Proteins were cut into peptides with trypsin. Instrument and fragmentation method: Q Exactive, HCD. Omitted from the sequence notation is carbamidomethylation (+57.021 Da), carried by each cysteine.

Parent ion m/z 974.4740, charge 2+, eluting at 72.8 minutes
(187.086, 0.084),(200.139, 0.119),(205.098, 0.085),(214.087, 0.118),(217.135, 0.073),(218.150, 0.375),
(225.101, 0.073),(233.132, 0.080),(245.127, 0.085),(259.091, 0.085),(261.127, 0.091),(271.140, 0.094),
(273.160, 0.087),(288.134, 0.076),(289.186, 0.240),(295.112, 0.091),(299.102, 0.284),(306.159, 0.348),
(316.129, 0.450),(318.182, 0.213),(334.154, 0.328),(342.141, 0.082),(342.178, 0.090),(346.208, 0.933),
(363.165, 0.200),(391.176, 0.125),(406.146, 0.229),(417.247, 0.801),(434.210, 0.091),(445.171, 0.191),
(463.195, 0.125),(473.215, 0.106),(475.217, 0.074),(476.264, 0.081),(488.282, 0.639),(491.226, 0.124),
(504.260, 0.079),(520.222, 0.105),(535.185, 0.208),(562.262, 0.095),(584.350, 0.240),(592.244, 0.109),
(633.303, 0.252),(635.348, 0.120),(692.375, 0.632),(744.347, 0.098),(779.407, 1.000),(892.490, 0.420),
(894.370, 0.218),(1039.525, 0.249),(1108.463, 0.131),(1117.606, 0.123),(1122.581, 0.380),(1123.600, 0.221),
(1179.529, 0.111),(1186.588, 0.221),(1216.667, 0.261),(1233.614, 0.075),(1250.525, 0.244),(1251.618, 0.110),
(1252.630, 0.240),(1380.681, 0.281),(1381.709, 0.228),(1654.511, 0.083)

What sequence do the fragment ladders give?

Converting the precursor at m/z 974.4740 (2+) to neutral mass gives 1946.933 Da.

Starting from water plus a proton (19.018), the y series reads from the C-terminus:
y2 218.150: +199.132 = tentatively A + K, order unknown
y3 289.186: +71.036 = A
y4 346.208: +57.022 = G
y5 417.247: +71.039 = A
y6 488.282: +71.035 = A
y7 635.348: +147.066 = F
y8 692.375: +57.027 = G
y9 779.407: +87.032 = S
y10 892.490: +113.083 = L/I
y11 1039.525: +147.035 = M(+15.99)
y12 1186.588: +147.063 = F
From the final y ion to the whole peptide (MH+): 761.35 = a gap that this step does not resolve

Here is the b series, read from the N-terminus and starting from a proton (1.007):
b(n) 318.182: +317.175 = a gap that this step does not resolve
b(n) 504.260: +186.078 = W
b(n) 633.303: +129.043 = E

From b 633.303, y 1186.588 and the neutral mass: 129.06 = E

What the steps support is {317.175}WEEFM(+15.99)LSGFAAGA{199.132}; they leave the rest open. L stands for leucine or isoleucine, which have the same mass.

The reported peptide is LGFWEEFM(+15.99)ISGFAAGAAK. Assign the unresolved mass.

317.175: LGF, 317.174 by calculation
199.132: AK, 199.132 by calculation
Calculated mass 1946.924 Da; observed 1946.933 Da.

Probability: 99%
Fragment assignments: 200.139 [y2-H2O], 205.098 [internal-GF], 218.150 [y2], 233.132 [internal-M(+15.99)I-CO], 259.091 [internal-EE], 261.127 [internal-M(+15.99)I], 271.140 [internal-AAGA], 288.134 [internal-WE-CO], 289.186 [y3], 295.112 [internal-FM(+15.99)], 306.159 [internal-FW-CO], 316.129 [internal-WE], 318.182 [b3], 334.154 [internal-FW], 346.208 [y4], 363.165 [internal-SGFA], 391.176 [internal-GFW], 417.247 [y5], 445.171 [internal-WEE], 463.195 [internal-FWE], 476.264 [a4], 488.282 [y6], 504.260 [b4], 520.222 [internal-GFWE], 592.244 [internal-FWEE], 633.303 [b5], 635.348 [y7], 692.375 [y8], 779.407 [y9], 892.490 [y10], 1039.525 [y11], 1186.588 [y12], 1380.681 [y14-CH4SO]